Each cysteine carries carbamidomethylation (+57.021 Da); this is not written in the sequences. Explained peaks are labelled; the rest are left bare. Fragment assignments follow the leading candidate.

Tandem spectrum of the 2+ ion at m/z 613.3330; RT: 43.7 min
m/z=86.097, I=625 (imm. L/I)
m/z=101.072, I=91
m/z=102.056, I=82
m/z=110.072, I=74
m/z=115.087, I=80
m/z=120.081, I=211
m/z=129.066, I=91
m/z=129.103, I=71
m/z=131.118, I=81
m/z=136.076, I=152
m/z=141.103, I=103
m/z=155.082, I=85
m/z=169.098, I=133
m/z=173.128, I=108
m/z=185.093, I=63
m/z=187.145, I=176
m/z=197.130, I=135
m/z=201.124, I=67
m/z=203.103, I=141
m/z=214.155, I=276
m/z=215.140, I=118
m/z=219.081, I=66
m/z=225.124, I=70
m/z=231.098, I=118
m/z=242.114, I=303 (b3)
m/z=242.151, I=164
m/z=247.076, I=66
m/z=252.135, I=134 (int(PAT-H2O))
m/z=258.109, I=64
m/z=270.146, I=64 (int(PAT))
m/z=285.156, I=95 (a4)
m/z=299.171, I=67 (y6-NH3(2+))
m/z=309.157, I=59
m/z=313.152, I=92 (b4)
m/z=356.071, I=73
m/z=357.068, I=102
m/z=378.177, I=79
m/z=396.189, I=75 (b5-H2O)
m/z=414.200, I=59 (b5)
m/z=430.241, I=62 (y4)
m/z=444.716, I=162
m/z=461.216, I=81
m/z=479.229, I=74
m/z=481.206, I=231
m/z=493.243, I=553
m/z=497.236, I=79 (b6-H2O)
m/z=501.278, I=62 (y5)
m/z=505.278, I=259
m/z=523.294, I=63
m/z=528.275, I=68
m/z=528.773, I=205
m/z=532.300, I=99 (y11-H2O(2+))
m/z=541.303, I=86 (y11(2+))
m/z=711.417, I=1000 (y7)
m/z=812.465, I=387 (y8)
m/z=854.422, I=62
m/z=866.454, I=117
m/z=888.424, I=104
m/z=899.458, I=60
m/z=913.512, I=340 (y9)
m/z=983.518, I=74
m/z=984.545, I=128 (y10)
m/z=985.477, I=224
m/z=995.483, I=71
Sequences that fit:
1) SGPATTPLASAPR	near certain
Chemical formula: C52H88N16O18; Calculated monoisotopic mass: 1224.6463 Da; Explained intensity: 40%; Backbone bonds with an ion: 7 of 12; From protein: Splicing factor 1 (SF1, Q15637); Protein positions: 333-345; Taxon: Homo sapiens; Measured neutral mass: 1224.651 Da

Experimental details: The sample was taken from Homo sapiens. Sample conditions: material: cultured cells; fraction: HILIC fraction 10. Fragmentation: HCD.